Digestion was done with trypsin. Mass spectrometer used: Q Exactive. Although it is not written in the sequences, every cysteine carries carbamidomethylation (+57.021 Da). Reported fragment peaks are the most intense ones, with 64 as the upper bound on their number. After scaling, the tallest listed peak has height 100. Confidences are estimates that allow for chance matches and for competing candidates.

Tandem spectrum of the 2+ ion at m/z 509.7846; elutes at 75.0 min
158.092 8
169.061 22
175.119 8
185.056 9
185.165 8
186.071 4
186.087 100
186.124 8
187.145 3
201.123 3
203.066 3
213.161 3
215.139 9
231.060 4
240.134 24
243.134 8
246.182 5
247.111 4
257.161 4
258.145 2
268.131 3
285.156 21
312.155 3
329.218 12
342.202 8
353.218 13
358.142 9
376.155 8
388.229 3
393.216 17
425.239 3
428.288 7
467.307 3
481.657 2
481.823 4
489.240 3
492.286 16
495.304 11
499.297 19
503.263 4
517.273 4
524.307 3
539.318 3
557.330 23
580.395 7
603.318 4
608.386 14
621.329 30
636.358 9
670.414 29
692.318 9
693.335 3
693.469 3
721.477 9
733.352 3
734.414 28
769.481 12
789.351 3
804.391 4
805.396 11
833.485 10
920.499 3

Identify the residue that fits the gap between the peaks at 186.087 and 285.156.
The separation is 99.069, consistent with valine (V) at residue mass 99.068.

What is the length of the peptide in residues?
Number of residues: 9.

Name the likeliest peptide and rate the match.
ANVIEVM(+15.99)VK [high, 99%]

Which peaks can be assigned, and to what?
246.182 is y2; 393.216 is y3; 492.286 is y4; 621.329 is y5; 734.414 is y6; 833.485 is y7; 186.087 is b2; 285.156 is b3; 329.218 is y3-CH4SO; 428.288 is y4-CH4SO; 557.330 is y5-CH4SO; 603.318 is y5-H2O; 670.414 is y6-CH4SO; 769.481 is y7-CH4SO; 169.061 is b2-NH3; 268.131 is b3-NH3; 158.092 is a2; 257.161 is a3; 185.165 is int VI-CO; 213.161 is int VI; 215.139 is int IE-CO; 243.134 is int IE; 247.111 is int VM(+15.99); 342.202 is int VIE; 358.142 is int EVM(+15.99)-H2O; 376.155 is int EVM(+15.99); 489.240 is int IEVM(+15.99)

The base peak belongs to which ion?
m/z 186.087 is identified as b2, representing the first 2 residues (AN), charge 1+.

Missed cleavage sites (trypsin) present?
There are none.

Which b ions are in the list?
b2 and b3.

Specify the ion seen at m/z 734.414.
The peak at m/z 734.414 belongs to y6, i.e. the last 6 residues (IEVMVK), charge 1+.